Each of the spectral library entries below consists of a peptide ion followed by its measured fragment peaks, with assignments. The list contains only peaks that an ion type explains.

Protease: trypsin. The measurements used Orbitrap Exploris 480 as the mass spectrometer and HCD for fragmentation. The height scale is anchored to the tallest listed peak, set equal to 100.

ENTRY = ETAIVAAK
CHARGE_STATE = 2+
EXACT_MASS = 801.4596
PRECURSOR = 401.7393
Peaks
102.055[13] "a1";
129.103[16] "y1-H2O";
130.088[7] "y1-NH3";
143.119[21] "int VA-CO";
145.099[4] "int TA-CO";
147.114[26] "y1";
157.134[21] "int AI-CO";
171.114[16] "int VA";
173.094[3] "int TA";
185.130[14] "int AI";
200.141[7] "y2-H2O";
203.103[12] "a2";
213.089[26] "b2-H2O";
218.151[34] "y2";
231.099[10] "b2";
242.151[3] "int VAA";
251.174[4] "y5²⁺";
284.126[6] "b3-H2O";
284.199[9] "int AIV";
289.189[60] "y3";
355.238[7] "int AIVA";
388.258[100] "y4";
397.212[9] "b4-H2O";
496.278[3] "b5-H2O";
501.340[37] "y5";
572.380[52] "y6";
673.429[8] "y7"
END
Assignment confidence: 99%

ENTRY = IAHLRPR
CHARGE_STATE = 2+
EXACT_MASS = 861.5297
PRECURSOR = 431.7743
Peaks
110.072[29] "imm. H";
112.087[8] "imm. R-NH3";
129.113[4] "imm. R";
157.110[8] "y1-H2O";
157.135[14] "a2";
158.094[8] "y1-NH3";
175.120[42] "y1";
185.129[4] "b2";
209.105[4] "int AH";
272.173[15] "y2";
322.189[21] "b3";
331.200[48] "y5-NH3²⁺";
339.713[52] "y5²⁺";
366.720[26] "y6-NH3²⁺";
375.233[47] "y6²⁺";
411.255[6] "y3-NH3";
423.263[35] "precursor-NH3²⁺";
524.330[22] "y4-NH3";
541.358[15] "y4";
591.377[6] "b5";
661.391[13] "y5-NH3";
678.418[9] "y5";
688.436[5] "b6";
732.431[100] "y6-NH3"
END
Assignment confidence: 95%

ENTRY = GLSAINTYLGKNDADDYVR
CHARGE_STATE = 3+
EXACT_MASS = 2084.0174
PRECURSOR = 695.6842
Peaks
131.082[5] "int SA-CO";
136.076[13] "imm. Y";
143.119[100] "a2";
157.135[3] "int AI-CO";
159.077[5] "int SA";
171.114[39] "b2";
175.119[8] "y1";
185.130[2] "int AI";
186.125[5] "int GK";
216.098[7] "int NT";
228.136[5] "int IN";
240.136[20] "b3-H2O";
258.146[18] "b3";
272.162[7] "int LSA";
274.193[2] "y2";
301.188[3] "a4";
311.173[26] "b4-H2O";
329.184[15] "b4";
361.151[3] "int NTY-H2O";
379.163[8] "int NTY";
386.205[4] "int SAIN";
400.221[4] "int AINT";
437.253[15] "y3";
492.247[4] "int INTY";
548.260[7] "y9²⁺";
552.280[17] "y4";
568.253[3] "y10-NH3²⁺";
576.774[14] "y10²⁺";
633.310[18] "y11²⁺";
667.307[10] "y5";
689.682[4] "precursor-H2O³⁺";
714.848[19] "y12²⁺";
738.344[21] "y6";
756.860[3] "y13-NH3²⁺";
765.373[19] "y13²⁺";
813.384[7] "y14-H2O²⁺";
813.880[18] "y14-NH3²⁺";
822.391[54] "y14²⁺";
853.375[11] "y7";
870.423[8] "y15-NH3²⁺";
878.934[37] "y15²⁺";
914.461[20] "y16²⁺";
949.463[11] "y17-NH3²⁺";
957.969[61] "y17²⁺";
967.416[29] "y8";
1095.513[7] "y9";
1152.534[41] "y10";
1265.620[20] "y11";
1428.688[9] "y12"
END
Assignment confidence: 99%

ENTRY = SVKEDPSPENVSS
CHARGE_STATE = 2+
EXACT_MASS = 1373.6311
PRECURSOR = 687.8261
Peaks
159.114[65] "a2";
187.109[35] "b2";
193.083[83] "y2";
341.149[62] "int PEN";
533.249[26] "b10-H2O²⁺";
542.256[34] "b10²⁺";
559.277[59] "b5";
591.789[37] "b11²⁺";
592.293[42] "b11²⁺ iso1";
632.295[31] "y6";
743.363[90] "b7";
969.463[62] "b9";
1083.502[100] "b10";
1182.571[29] "b11"
END
Assignment confidence: 99%

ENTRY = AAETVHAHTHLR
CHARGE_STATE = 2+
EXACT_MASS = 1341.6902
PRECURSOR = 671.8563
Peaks
102.056[3] "imm. E";
110.072[12] "imm. H";
115.087[10] "a2";
143.082[17] "b2";
157.110[5] "y1-H2O";
175.120[67] "y1";
209.104[7] "int HA";
272.126[12] "b3";
288.206[6] "y2";
355.163[20] "b4-H2O";
373.173[19] "b4";
425.267[9] "y3";
427.228[5] "y7-H2O²⁺";
436.239[53] "y7²⁺";
444.248[7] "a5";
454.233[17] "b5-H2O";
472.243[8] "b5";
485.771[14] "y8²⁺";
526.313[20] "y4";
536.297[37] "y9²⁺";
591.290[4] "b6-H2O";
591.811[10] "y10-H2O²⁺";
600.818[20] "y10²⁺";
609.304[20] "b6";
627.334[4] "y11-H2O²⁺";
636.331[15] "y11²⁺";
652.348[4] "a7";
662.329[3] "b7-H2O";
662.851[49] "precursor-H2O²⁺";
663.368[99] "y5";
680.340[17] "b7";
734.409[72] "y6";
817.402[6] "b8";
854.441[6] "y7-NH3";
871.470[100] "y7";
918.452[3] "b9";
970.545[19] "y8";
1055.510[6] "b10";
1071.595[13] "y9";
1168.591[5] "b11";
1200.621[6] "y10"
END
Assignment confidence: 99%

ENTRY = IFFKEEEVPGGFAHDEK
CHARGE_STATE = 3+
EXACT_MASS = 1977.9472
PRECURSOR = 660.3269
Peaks
102.055[5] "imm. E";
110.072[5] "imm. H";
120.082[14] "imm. F";
127.087[3] "int PG-CO";
129.103[23] "y1-H2O";
130.086[3] "y1-NH3";
147.114[7] "y1";
155.082[6] "int PG";
212.104[5] "int PGG";
233.166[20] "a2";
253.094[3] "int HD";
258.147[10] "y2-H2O";
261.161[13] "b2";
276.156[11] "y2";
359.173[2] "int PGGF";
388.138[3] "int EEE";
391.186[5] "y3";
405.217[2] "int FKE";
408.230[3] "b3";
430.211[3] "int PGGFA";
430.700[2] "y8²⁺";
462.232[5] "b7²⁺";
470.220[7] "y9-H2O²⁺";
479.227[100] "y9²⁺";
487.202[4] "int EEEV";
516.235[5] "int KEEE";
528.243[13] "y4";
528.755[2] "y10²⁺";
534.262[2] "int FKEE";
567.271[7] "int PGGFAH";
599.281[11] "y5";
647.360[3] "b5-H2O";
746.347[4] "y6";
786.373[4] "y14²⁺";
794.409[6] "b6";
803.373[13] "y7";
842.386[2] "y8-H2O";
851.403[2] "y15-NH3²⁺";
860.396[44] "y8";
905.442[4] "b7-H2O";
923.456[40] "b7";
939.435[5] "y9-H2O";
957.448[79] "y9";
994.527[3] "a8";
1004.517[3] "b8-H2O";
1022.525[19] "b8";
1056.522[3] "y10"
END
Assignment confidence: 99%